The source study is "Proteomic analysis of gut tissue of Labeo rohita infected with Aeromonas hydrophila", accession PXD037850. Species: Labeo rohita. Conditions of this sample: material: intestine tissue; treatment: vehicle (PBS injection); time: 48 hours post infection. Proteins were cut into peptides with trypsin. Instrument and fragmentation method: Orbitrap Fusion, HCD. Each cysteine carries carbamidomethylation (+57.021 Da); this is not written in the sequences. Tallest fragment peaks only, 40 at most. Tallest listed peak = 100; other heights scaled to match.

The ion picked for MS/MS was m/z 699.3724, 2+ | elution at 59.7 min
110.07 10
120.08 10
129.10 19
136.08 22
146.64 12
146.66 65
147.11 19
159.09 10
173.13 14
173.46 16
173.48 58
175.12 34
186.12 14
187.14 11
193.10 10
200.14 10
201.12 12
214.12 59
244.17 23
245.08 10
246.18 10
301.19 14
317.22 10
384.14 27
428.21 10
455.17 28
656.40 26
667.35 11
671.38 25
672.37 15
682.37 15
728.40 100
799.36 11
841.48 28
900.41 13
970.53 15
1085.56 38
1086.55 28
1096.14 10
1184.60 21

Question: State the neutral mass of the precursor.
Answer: 1396.730 Da, the result of (m/z minus 1.00728) times 2.

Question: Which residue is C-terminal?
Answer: Arginine (R).

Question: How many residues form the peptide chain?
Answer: 13 residues.

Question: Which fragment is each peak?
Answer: 175.12 = y1, 186.12 = a2, 214.12 = b2, 428.21 = b4, 671.38 = y6, 728.40 = y7, 841.48 = y8, 970.53 = y9, 1085.56 = y10

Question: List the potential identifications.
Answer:
#1 VNVN[Deamidated]EIGPQTLGR [99%]